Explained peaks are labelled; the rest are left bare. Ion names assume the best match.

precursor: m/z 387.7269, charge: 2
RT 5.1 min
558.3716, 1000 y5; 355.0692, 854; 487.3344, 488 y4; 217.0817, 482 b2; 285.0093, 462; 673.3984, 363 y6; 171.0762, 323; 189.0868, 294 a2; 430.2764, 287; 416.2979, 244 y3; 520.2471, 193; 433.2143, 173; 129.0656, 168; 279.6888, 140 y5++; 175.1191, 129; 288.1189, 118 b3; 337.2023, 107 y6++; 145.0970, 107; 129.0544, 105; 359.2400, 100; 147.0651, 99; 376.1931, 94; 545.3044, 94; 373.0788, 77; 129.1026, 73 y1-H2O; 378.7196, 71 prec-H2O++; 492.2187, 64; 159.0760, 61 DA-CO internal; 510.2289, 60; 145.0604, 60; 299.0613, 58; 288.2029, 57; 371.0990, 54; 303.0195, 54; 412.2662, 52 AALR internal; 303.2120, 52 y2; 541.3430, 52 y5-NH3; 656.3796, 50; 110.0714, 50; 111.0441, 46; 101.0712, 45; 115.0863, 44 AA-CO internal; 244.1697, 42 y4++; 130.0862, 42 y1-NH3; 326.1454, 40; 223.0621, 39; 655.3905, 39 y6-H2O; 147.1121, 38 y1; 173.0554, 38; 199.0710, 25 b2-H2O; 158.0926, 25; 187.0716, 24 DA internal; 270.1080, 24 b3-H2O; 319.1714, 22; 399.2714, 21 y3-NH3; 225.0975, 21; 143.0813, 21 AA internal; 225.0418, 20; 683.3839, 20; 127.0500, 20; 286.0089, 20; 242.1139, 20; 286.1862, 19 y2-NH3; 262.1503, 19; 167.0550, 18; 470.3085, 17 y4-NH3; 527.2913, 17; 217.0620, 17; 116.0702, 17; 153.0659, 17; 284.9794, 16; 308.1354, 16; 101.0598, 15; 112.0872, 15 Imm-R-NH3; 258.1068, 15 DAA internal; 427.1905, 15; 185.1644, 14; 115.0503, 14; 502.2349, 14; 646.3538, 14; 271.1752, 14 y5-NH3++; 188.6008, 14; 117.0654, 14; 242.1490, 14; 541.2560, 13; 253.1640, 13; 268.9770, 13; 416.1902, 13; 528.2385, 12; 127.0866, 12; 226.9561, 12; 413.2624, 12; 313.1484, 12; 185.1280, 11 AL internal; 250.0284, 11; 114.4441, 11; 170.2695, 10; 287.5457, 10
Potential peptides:
* TDAALRK (0.99)
PTMs: none | Elemental formula: C32H59N11O11 | Intensity explained: 47% | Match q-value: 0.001 | Protein: ABC-type transport system, multidrug-family ATP-binding/permease (CD630_22110, Q186A1) | Position in protein: 675-681 | Measured neutral mass: 773.439 Da | Order taken from the database: none

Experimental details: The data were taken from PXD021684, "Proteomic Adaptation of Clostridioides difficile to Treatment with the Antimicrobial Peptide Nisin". Taxonomy: Clostridioides difficile 630. The sample: strain: 630Δerm; genotype: wild type; material: cells; medium: brain heart infusion; treatment: none (control, before nisin); time: 0 min; extract: membrane fraction; method: Q Exactive, top10 DDA. The protein sample was treated with trypsin for digestion. Fragment ions were generated by HCD.